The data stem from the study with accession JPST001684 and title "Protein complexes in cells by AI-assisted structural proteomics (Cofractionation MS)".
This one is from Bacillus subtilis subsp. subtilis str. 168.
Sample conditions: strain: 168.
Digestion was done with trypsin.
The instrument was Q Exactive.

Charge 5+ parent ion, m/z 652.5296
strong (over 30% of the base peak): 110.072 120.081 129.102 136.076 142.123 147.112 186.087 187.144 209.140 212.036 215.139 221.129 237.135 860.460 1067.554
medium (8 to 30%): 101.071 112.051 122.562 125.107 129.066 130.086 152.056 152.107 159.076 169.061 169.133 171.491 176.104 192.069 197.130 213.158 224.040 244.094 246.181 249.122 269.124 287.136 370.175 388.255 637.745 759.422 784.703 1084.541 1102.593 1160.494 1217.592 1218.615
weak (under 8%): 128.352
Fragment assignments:
ion	m/z
immonium Q	101.07
immonium H	110.07
immonium F	120.08
y1-H2O	129.10
y1-NH3	130.09
immonium Y	136.08
y1	147.11
a2	187.14
b2-H2O	197.13
b2	215.14
TGQ-H2O internal	269.12
TGQ internal	287.14
y4	388.26
y7	759.42
y8	860.46
y10	1102.59
Possible sequences:
1) LTGQTFSSSPNKFHALTSHDEITYAHGALK: 0.60